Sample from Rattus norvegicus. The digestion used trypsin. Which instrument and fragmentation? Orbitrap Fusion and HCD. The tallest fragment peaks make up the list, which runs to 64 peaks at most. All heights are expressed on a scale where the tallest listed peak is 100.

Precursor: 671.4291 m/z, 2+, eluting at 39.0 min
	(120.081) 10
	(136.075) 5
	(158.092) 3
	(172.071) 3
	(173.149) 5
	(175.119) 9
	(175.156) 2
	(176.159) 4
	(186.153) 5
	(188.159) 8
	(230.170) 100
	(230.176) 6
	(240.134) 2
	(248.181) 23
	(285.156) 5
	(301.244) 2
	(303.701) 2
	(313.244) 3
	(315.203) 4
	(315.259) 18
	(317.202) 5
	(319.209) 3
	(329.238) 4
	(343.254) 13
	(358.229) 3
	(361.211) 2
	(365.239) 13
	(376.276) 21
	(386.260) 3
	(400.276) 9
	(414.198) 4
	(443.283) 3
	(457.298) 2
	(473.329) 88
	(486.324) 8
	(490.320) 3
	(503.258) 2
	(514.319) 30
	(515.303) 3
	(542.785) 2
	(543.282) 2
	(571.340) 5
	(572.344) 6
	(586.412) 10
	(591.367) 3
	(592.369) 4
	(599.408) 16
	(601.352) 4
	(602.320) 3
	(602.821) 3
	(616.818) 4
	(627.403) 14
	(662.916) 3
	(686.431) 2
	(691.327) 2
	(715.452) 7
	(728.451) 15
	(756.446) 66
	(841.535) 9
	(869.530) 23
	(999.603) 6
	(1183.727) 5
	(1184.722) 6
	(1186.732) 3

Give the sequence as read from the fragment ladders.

The 2+ precursor ion, m/z 671.4291, has neutral mass 1340.844 Da.

Take water plus a proton (19.018) as the start and read the y series from the C-terminus:
y1 376.276: +357.258 = K(+229.16)
y2 473.329: +97.053 = P
y3 586.412: +113.083 = L/I
y4 715.452: +129.040 = E
y(n) 999.603: +284.151 = maybe Q + R; order not shown
What remains between the final y ion and the whole peptide (MH+)? 342.25 = L/I with the terminal +229.16

Take a proton (1.007) as the start and read the b series from the N-terminus:
b1 343.254: +342.247 = L/I with the terminal +229.16
b2 400.276: +57.022 = G
b3 514.319: +114.043 = N
b4 627.403: +113.084 = L/I
b5 756.446: +129.043 = E
b6 869.530: +113.084 = L/I
From: last b ion; to: whole peptide (MH+ - H2O); difference: 454.31 = maybe K(+229.16) + P; order not shown

[+229.1629]-IGNIEIPK[+229.1629] matches; calculated mass 1340.843 Da. The masses do not tell L from I, so that choice is not read from the ladders.

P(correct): 0.99
Interpreted peaks:
internal GN: 172.071
whole tag: 230.170
internal GNI: 285.156
a1: 315.259
b1: 343.254
y4^2: 358.229
y1: 376.276
b2: 400.276
internal GNIE: 414.198
y2: 473.329
a3: 486.324
b3: 514.319
y3: 586.412
a4: 599.408
b4: 627.403
precursor-NH3^2: 662.916
y4: 715.452
a5: 728.451
b5: 756.446
a6: 841.535
b6: 869.530
y7: 999.603